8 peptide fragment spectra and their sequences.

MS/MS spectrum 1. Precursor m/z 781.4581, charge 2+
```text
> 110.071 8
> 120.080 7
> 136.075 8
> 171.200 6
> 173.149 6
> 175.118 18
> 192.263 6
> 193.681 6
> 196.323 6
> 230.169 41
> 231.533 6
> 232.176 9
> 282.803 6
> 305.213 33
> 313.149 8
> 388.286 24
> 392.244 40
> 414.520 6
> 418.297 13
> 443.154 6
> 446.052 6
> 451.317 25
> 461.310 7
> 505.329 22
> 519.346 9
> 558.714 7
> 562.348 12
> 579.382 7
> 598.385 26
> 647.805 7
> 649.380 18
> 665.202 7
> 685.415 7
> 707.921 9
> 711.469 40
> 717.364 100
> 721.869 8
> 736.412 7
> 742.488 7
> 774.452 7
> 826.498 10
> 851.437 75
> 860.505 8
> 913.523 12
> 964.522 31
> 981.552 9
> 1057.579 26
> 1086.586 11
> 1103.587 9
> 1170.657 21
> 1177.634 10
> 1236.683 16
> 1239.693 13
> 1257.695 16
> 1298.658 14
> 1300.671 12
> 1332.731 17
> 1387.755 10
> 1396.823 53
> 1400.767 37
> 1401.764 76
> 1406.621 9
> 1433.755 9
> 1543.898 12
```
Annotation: 598.385 = y2 +K(tmtpro)F, 711.469 = y3 +L, 826.498 = y4 +D, 913.523 = y5 +S, 1057.579 = y7 +GS, 1170.657 = y8 +L, 392.244 = b1 +(tmtpro)-S, 505.329 = b2 +L, 562.348 = b3 +G, 649.380 = b4 +S, 736.412 = b5 +S, 851.437 = b6 +D, 964.522 = b7 +L, 1396.823 = b8 +K(tmtpro), 120.080 = imm(F), 305.213 = intact tag
Peptide matches: {"(tmtpro)-SLGSSDLK(tmtpro)F": "firm, 99%"}
From protein: 3-hydroxyisobutyryl-CoA hydrolase, mitochondrial (Hibch, Q8QZS1) | Position in protein: 377-385

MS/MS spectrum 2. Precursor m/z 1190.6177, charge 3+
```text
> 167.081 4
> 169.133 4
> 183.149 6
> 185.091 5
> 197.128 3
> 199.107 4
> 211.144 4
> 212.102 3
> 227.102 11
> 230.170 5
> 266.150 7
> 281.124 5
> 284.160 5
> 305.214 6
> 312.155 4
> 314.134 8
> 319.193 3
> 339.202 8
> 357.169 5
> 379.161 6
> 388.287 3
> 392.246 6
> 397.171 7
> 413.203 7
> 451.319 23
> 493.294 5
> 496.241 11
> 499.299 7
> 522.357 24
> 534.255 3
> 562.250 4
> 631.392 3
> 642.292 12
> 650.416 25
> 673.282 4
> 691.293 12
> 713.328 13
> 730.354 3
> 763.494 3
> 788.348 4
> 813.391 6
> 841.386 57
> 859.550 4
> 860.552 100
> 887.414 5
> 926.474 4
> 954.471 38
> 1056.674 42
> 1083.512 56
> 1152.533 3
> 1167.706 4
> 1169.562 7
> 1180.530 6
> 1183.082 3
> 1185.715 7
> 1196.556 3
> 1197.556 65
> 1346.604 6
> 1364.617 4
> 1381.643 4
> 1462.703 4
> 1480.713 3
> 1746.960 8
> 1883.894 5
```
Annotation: 451.319 = y1 +K[+304.2071], 522.357 = y2 +A, 650.416 = y3 +Q, 763.494 = y4 +I, 860.552 = y5 +P, 1056.674 = y7 +PV, 1185.715 = y8 +E, 1746.960 = y13, 392.246 = b1 +[+304.2071]-S, 493.294 = b2 +T, 642.292 = b3 +C[+45.9877], 713.328 = b4 +A, 841.386 = b5 +Q, 954.471 = b6 +L, 1083.512 = b7 +E, 1197.556 = b8 +N, 1381.643 = b10 +PS, 1480.713 = b11 +V, 1167.706 = y8-H2O, 1180.530 = b8-NH3, 1364.617 = b10-NH3, 1462.703 = b11-H2O, 813.391 = a5, 926.474 = a6, 1169.562 = a8, 167.081 = internal PS-H2O, 169.133 = internal PV-CO, 183.149 = internal LP-CO, 185.091 = internal PS, 197.128 = internal PV, 199.107 = internal PE-CO, 211.144 = internal LP, 212.102 = internal NP, 227.102 = internal PE, 266.150 = internal PSV-H2O, 284.160 = internal PSV, 314.134 = internal PES, 339.202 = internal PIQ, 413.203 = internal PSVE, 562.250 = internal PESTF, 691.293 = internal PESTFE, 305.214 = intact tag
Peptide matches: {"[+304.2071]-STC[+45.9877]AQLENPSVETLPESTFEPVPIQAK[+304.2071]": "good, 90%"}
From protein: Angiotensinogen (Agt, P11859) | Position in protein: 40-66

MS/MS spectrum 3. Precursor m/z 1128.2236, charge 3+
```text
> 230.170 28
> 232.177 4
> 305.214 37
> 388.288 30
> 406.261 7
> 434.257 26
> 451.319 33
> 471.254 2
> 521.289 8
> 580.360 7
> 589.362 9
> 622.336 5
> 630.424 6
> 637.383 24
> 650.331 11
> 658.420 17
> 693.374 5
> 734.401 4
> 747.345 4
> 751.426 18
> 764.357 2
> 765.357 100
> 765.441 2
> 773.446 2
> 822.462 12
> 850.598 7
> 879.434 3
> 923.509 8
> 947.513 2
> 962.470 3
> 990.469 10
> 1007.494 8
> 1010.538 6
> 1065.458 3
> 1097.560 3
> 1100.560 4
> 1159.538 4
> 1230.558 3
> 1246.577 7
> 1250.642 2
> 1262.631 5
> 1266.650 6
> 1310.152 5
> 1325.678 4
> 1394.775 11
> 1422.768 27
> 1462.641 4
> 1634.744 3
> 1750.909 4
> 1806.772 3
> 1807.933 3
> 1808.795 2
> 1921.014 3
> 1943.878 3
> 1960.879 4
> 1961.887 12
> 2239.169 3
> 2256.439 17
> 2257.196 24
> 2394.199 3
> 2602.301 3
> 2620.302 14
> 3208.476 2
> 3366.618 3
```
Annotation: 451.319 = y1 +K[+304.2071], 580.360 = y2 +E, 637.383 = y3 +G, 751.426 = y4 +N, 822.462 = y5 +A, 923.509 = y6 +T, 1010.538 = y7 +S, 1159.538 = y8 +C[+45.9877], 1246.577 = y9 +S, 1462.641 = y11 +SE, 1960.879 = y17, 434.257 = b1 +[+304.2071]-E, 521.289 = b2 +S, 650.331 = b3 +E, 765.357 = b4 +D, 990.469 = b6 +PQ, 1422.768 = b7 +K[+304.2071], 1750.909 = b11, 1807.933 = b12 +G, 1921.014 = b13 +L, 734.401 = y4-NH3, 1943.878 = y17-NH3, 747.345 = b4-H2O, 406.261 = a1, 622.336 = a3, 962.470 = a6, 1394.775 = a7, 658.420 = internal PQK[+304.2071], 773.446 = internal DPQK[+304.2071], 305.214 = intact tag
Peptide matches: {"[+304.2071]-ESEDPQK[+304.2071]PGSSGLSESC[+45.9877]STANGEK[+304.2071]": "good, 90%"}
From protein: Endothelial cell-specific chemotaxis regulator (Ecscr, Q3TZW0) | Position in protein: 165-188

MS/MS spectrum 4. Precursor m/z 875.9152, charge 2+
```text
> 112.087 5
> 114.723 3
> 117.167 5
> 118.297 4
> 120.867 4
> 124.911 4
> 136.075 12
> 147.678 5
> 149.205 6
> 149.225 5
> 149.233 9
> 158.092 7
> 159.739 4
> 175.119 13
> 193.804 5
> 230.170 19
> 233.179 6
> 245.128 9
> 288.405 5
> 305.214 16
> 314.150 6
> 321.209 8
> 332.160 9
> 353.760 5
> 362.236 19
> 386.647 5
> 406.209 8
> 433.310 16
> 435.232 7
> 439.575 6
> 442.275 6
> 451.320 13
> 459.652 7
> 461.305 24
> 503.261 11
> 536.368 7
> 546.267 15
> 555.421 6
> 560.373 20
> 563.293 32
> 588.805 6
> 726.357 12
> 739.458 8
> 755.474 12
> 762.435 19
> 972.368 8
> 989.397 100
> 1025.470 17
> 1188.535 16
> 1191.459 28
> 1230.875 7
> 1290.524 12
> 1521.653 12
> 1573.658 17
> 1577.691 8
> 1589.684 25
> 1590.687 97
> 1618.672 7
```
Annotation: 175.119 = y1 +R, 563.293 = y5, 726.357 = y6 +Y, 989.397 = y8 +NC[+45.9877], 1191.459 = y10 +SD, 1290.524 = y11 +V, 362.236 = b1 +[+304.2071]-G, 461.305 = b2 +V, 560.373 = b3 +V, 762.435 = b5 +SD, 1025.470 = b7 +NC[+45.9877], 1188.535 = b8 +Y, 158.092 = y1-NH3, 546.267 = y5-NH3, 972.368 = y8-NH3, 433.310 = a2, 245.128 = internal PF, 314.150 = internal PFS-H2O, 332.160 = internal PFS, 112.087 = imm(R-NH3), 136.075 = imm(Y), 305.214 = intact tag
Peptide matches: {"[+304.2071]-GVVSDNC[+45.9877]YPFSGR": "good, 90%"}
From protein: Tubulointerstitial nephritis antigen-like (Tinagl1, Q99JR5) | Position in protein: 285-297

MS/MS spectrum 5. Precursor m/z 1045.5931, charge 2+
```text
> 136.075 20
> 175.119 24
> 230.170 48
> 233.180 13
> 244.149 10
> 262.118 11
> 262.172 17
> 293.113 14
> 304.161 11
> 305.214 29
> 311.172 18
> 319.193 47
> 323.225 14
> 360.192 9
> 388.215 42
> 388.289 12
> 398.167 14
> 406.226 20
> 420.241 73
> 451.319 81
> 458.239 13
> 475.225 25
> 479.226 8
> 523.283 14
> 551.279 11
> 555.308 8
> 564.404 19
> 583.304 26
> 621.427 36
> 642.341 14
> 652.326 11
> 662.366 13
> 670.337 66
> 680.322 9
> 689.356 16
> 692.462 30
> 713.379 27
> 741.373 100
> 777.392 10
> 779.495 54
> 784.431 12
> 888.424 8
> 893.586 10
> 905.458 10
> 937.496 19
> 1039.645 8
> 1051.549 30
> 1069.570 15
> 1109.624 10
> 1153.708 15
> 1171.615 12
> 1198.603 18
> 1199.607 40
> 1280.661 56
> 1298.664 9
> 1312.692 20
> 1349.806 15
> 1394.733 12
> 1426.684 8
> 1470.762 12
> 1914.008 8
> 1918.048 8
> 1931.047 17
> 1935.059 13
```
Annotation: 451.319 = y1 +K(tmtpro), 564.404 = y2 +L, 621.427 = y3 +G, 692.462 = y4 +A, 779.495 = y5 +S, 1039.645 = y7 +FI, 1349.806 = y10 +PVN, 420.241 = b1 +(tmtpro)-D, 583.304 = b2 +Y, 670.337 = b3 +S, 741.373 = b4 +A, 937.496 = b6 +PV, 1198.603 = b8 +NF, 652.326 = b3-H2O, 555.308 = a2, 642.341 = a3, 713.379 = a4, 262.118 = internal NF, 311.172 = internal PVN, 458.239 = internal PVNF, 136.075 = imm(Y), 305.214 = intact tag
Peptide matches: {"(tmtpro)-DYSAPVNFISAGLK(tmtpro)": "firm, 99%"}
From protein: Tuftelin-interacting protein 11 (Tfip11, Q9ERA6) | Position in protein: 74-87

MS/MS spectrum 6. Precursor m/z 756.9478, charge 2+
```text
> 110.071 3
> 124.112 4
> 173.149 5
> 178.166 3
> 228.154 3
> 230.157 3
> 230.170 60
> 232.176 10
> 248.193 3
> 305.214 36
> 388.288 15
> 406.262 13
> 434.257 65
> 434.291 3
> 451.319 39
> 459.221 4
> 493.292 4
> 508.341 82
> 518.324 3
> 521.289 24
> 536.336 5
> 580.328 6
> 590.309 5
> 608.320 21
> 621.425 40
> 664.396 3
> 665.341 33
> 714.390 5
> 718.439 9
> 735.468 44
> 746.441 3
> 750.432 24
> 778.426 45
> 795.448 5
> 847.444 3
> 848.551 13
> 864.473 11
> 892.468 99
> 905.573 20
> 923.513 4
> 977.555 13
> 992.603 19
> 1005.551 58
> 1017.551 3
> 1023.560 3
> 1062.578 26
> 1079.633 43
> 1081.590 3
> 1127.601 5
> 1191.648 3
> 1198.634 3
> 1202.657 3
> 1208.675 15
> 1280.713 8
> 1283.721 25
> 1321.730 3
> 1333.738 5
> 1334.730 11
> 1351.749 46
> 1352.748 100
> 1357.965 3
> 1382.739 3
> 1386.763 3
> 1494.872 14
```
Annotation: 451.319 = y1 +K(tmtpro), 508.341 = y2 +G, 621.425 = y3 +L, 735.468 = y4 +N, 848.551 = y5 +L, 905.573 = y6 +G, 992.603 = y7 +S, 1079.633 = y8 +S, 434.257 = b1 +(tmtpro)-E, 521.289 = b2 +S, 608.320 = b3 +S, 665.341 = b4 +G, 778.426 = b5 +L, 892.468 = b6 +N, 1005.551 = b7 +L, 1062.578 = b8 +G, 434.291 = y1-NH3, 718.439 = y4-NH3, 590.309 = b3-H2O, 406.262 = a1, 493.292 = a2, 580.328 = a3, 750.432 = a5, 864.473 = a6, 977.555 = a7, 305.214 = intact tag
Peptide matches: {"(tmtpro)-ESSGLNLGK(tmtpro)": "firm, 99%"}
From protein: Myozenin-1 (Myoz1, Q9JK37) | Position in protein: 28-36

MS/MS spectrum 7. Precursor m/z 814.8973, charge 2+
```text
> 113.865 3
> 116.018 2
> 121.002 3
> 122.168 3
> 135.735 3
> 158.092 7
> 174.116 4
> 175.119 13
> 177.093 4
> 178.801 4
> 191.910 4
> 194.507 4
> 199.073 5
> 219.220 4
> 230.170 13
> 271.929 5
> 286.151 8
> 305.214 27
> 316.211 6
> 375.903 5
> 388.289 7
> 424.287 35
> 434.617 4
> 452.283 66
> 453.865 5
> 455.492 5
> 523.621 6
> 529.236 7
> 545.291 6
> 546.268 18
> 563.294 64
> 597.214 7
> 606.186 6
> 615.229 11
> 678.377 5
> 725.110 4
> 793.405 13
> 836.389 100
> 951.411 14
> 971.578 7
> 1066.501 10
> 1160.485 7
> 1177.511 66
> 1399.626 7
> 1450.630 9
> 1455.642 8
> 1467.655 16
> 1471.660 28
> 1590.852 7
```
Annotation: 175.119 = y1 +R, 563.294 = y5, 836.389 = y8 +GSE, 951.411 = y9 +D, 1177.511 = y11 +PE, 452.283 = b1 +(tmtpro)-F, 678.377 = b3 +PE, 793.405 = b4 +D, 1066.501 = b7 +GSE, 158.092 = y1-NH3, 286.151 = y3-NH3, 546.268 = y5-NH3, 1160.485 = y11-NH3, 424.287 = a1, 615.229 = internal PEDGSE, 305.214 = intact tag
Peptide matches: {"(tmtpro)-FPEDGSEPYGAR": "good, 90%"}
From protein: Fructose-1,6-bisphosphatase isozyme 2 (Fbp2, P70695) | Position in protein: 233-244

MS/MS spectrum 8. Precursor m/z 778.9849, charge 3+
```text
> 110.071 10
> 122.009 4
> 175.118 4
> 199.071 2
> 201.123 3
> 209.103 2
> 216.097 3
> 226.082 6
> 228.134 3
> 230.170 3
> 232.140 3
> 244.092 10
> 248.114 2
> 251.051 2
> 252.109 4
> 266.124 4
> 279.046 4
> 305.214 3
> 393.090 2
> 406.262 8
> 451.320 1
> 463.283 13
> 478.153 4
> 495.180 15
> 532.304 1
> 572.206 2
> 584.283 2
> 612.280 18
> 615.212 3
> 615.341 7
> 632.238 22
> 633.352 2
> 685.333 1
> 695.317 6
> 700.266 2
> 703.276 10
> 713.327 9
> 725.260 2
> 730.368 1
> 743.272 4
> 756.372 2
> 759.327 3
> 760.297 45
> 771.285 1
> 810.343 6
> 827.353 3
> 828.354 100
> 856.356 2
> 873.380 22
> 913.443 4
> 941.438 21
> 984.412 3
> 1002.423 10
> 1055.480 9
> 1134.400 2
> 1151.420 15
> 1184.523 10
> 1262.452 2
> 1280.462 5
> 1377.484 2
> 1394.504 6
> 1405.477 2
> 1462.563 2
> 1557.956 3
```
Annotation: 175.118 = y1 +R, 232.140 = y2 +G, 495.180 = y4 +NC[+45.9877], 632.238 = y5 +H, 703.276 = y6 +A, 760.297 = y7 +G, 873.380 = y8 +I, 1002.423 = y9 +E, 1151.420 = y10 +C[+45.9877], 1280.462 = y11 +E, 1394.504 = y12 +N, 406.262 = b1 +[+304.2071]-T, 463.283 = b2 +G, 612.280 = b3 +C[+45.9877], 713.327 = b4 +T, 828.354 = b5 +D, 941.438 = b6 +I, 1055.480 = b7 +N, 1184.523 = b8 +E, 1462.563 = b10 +C[+45.9877]E, 478.153 = y4-NH3, 615.212 = y5-NH3, 743.272 = y7-NH3, 856.356 = y8-NH3, 984.412 = y9-H2O, 1134.400 = y10-NH3, 1262.452 = y11-H2O, 1377.484 = y12-NH3, 695.317 = b4-H2O, 810.343 = b5-H2O, 584.283 = a3, 685.333 = a4, 913.443 = a6, 209.103 = internal AH, 216.097 = internal NE-CO, 226.082 = internal NE-H2O, 228.134 = internal IN, 244.092 = internal NE, 251.051 = internal C[+45.9877]T, 252.109 = internal HN, 266.124 = internal GAH, 279.046 = internal EC[+45.9877], 393.090 = internal NEC[+45.9877], 110.071 = imm(H), 305.214 = intact tag
Peptide matches: {"[+304.2071]-TGC[+45.9877]TDINEC[+45.9877]EIGAHNC[+45.9877]GR": "good, 90%"}
From protein: Fibrillin-1 (Fbn1, Q61554) | Position in protein: 1320-1337

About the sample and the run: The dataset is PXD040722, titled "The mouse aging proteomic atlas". Species of origin: Mus musculus. Proteomic atlas of aging across eight mouse tissues (aorta, brain, heart, kidney, liver, lung, gastrocnemius muscle, abdominal skin) from male mice aged 6, 15, 24 and 30 months, with 4 biological replicates per age. Whole-tissue lysates and, for five tissues, a low-soluble protein-enriched fraction were analysed with TMT16plex labelling, so each multiplexed run combines all ages. The protease here was trypsin. The instrument in this experiment was Orbitrap Fusion Lumos.